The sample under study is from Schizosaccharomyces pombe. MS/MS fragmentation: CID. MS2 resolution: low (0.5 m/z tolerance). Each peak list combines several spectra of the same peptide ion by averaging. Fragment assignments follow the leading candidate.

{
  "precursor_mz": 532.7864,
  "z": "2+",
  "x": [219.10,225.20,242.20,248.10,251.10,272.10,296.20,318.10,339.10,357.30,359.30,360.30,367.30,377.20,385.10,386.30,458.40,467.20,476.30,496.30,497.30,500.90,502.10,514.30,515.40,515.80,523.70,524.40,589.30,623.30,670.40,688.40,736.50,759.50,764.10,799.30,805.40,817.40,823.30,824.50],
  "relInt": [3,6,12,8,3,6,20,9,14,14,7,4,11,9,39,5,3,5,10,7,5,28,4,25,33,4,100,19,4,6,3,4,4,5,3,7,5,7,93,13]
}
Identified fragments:
mz,ion
248.10,y2 +TK
377.20,y3 +E
736.50,y6 +M(+15.99)LV
823.30,y7 +S
242.20,b2 +IQ
688.40,b6
817.40,b7 +E
359.30,y3-H2O
805.40,y7-H2O
225.20,b2-NH3
670.40,b6-H2O
799.30,b7-H2O
476.30,y4 or b4
523.70,precursor-H2O++
Rank 1: IQSM(+15.99)LVETK - 99%
Mods: oxidation on M4 | Theoretical neutral mass: 1063.5583 Da | Protein: Meiotically up-regulated gene 87 protein (mug87, O94418)